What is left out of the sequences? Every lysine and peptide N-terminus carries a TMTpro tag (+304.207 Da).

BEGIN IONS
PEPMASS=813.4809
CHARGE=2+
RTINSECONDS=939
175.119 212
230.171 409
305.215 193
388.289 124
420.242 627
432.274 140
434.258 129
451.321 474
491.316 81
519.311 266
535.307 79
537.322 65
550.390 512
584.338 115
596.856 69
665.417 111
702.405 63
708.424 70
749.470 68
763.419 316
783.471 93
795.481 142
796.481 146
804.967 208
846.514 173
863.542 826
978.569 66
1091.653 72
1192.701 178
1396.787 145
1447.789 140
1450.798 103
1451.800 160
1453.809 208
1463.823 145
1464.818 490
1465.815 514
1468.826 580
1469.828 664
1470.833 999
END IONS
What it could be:
#1 ETLDQQKR (prob. 99%)
Modified residues: only the fixed ones
Elemental formula: C57[13C]14H122N16[15N]4O22
Precursor error: +4.8 ppm
Backbone bonds with an ion: 5 of 7
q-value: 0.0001
Protein: Coatomer subunit alpha (Copa, Q8CIE6)
Position in protein: 1076-1083
Precursor neutral mass: 1624.947 Da
Stretches of unproven order: Q5-K7
Fragment annotation: y1 (175.119); cleaved tag (305.215); y4 2+ (432.274); b1 (434.258); b2 (535.307); y6-H2O 2+ (537.322); y7 2+ (596.856); b4 (763.419); p-NH3 2+ (804.967); y4-NH3 (846.514); y4 (863.542); y5 (978.569); y6 (1091.653); y7 (1192.701)

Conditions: Species of origin: Mus musculus. The sample: run type: fraction series; material: liver; fraction: 31. Peptides were generated by digestion with trypsin. MS2 spectra: HCD, acquired on Orbitrap Exploris 480.